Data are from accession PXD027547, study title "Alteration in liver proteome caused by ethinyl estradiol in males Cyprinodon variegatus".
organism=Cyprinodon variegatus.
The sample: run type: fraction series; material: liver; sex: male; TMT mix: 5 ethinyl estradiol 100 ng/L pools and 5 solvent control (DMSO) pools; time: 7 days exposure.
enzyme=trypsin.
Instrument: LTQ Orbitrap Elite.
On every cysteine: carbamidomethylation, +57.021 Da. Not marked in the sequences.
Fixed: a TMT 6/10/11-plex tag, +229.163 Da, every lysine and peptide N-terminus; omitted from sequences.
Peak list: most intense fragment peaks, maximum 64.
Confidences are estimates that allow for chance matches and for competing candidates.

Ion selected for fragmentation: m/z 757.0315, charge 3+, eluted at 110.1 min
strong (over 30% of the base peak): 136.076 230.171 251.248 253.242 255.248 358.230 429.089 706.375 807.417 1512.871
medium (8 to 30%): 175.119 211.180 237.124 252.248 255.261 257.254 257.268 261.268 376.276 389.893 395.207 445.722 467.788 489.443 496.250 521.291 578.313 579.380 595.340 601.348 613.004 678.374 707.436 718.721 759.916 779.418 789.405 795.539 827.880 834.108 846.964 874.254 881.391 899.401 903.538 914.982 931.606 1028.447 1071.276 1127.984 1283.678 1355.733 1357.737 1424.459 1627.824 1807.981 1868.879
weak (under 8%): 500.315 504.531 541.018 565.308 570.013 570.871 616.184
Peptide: QYGQTVATYESCSTAAFR [almost certain]
Mass error: +1.9 ppm
Matched intensity: 30%
Bond coverage: 9 of 17
Taxon: Cyprinodon variegatus
Stretches of unproven order: V6-Y9, S11-S13, T14-F17
What each peak is: 136.076 -> Imm-Y | 175.119 -> y_1 | 230.171 -> intact tag | 358.230 -> b_1 | 521.291 -> b_2 | 565.308 -> y_5 | 578.313 -> b_3 | 678.374 -> a_4 | 706.375 -> b_4 | 779.418 -> a_5 | 789.405 -> b_5-18 | 807.417 -> b_5 | 881.391 -> y_8-18 | 899.401 -> y_8 | 1028.447 -> y_9